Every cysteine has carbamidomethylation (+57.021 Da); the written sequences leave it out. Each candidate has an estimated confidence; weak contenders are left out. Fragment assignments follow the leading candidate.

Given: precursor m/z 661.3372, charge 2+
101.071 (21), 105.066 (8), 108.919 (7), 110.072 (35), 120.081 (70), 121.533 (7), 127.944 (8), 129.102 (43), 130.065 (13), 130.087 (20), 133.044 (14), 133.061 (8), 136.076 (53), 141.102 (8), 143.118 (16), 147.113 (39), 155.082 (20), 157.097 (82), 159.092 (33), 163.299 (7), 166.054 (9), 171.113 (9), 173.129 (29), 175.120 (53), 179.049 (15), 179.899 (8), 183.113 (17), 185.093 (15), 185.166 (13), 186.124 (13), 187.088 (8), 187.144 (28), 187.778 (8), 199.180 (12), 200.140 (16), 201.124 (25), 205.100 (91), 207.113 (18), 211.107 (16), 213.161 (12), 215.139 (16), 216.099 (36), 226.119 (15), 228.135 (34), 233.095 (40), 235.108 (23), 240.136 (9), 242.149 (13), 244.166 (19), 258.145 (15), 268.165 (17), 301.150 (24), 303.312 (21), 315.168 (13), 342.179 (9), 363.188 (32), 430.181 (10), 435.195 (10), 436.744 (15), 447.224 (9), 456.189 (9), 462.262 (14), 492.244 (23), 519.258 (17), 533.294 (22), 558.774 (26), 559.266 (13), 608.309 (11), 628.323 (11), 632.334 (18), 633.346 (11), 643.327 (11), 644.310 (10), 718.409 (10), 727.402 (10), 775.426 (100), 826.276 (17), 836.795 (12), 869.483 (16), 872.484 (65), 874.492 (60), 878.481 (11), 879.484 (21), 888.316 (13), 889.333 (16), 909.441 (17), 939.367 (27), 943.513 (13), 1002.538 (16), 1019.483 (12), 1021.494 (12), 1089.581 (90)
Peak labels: 101.071 Q immonium, 129.102 y1-H2O, 130.087 y1-NH3, 147.113 y1, 205.100 a2, 233.095 b2, 258.145 y2-H2O, 315.168 int. SQV, 363.188 y3, 430.181 b4-H2O, 462.262 y4, 533.294 y5, 775.426 y7, 874.492 y8, 1002.538 y9, 1089.581 y10
Call: TMSQVLEAVSEK
Confidence: 99%
PTMs: none; Molecular formula: C55H96N14O21S; Monoisotopic mass: 1320.6595 Da; Precursor error: +0.2 ppm; Explained intensity: 31%; Bond coverage: 8 of 11; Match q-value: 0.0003; Measured neutral mass: 1320.660 Da

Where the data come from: Digested with trypsin. Precursors were fragmented using HCD.